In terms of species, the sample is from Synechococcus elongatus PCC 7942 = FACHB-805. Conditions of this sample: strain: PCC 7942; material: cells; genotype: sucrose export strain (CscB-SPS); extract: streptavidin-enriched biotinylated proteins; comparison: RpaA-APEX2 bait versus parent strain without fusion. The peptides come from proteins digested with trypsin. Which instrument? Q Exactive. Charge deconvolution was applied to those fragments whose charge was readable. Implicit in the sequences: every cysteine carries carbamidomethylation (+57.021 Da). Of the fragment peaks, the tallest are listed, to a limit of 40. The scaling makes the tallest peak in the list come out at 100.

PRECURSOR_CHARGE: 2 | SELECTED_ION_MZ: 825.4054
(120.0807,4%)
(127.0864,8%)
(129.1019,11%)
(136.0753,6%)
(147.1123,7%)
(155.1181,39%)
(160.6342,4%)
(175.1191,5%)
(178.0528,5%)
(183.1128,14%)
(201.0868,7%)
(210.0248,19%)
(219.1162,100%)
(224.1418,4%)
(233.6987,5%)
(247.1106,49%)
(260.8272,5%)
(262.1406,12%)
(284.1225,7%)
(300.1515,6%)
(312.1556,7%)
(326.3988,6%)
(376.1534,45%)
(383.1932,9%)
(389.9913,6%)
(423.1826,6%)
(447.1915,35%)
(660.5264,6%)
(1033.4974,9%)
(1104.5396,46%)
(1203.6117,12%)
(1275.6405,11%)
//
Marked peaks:
m/z 147.1123: y1
m/z 262.1406: y2
m/z 1033.4974: y9
m/z 1104.5396: y10
m/z 1203.6117: y11
m/z 247.1106: b2
m/z 376.1534: b3
m/z 447.1915: b4
m/z 129.1019: y1-18
m/z 183.1128: b2-64
m/z 312.1556: b3-64
m/z 383.1932: b4-64
m/z 219.1162: a2
m/z 201.0868: internal EA
Match: M[Oxidation]VEAVAETDEALLDK (90%)
PTMs: oxidation on M1; Chemical formula: C69H116N16O28S; Mass error: +5.9 ppm; Share of listed intensity explained: 70%; Backbone bonds with an ion: 7 of 14; Observed mass: 1648.796 Da; Residues whose order the peaks leave open: M1-V2, E7-L13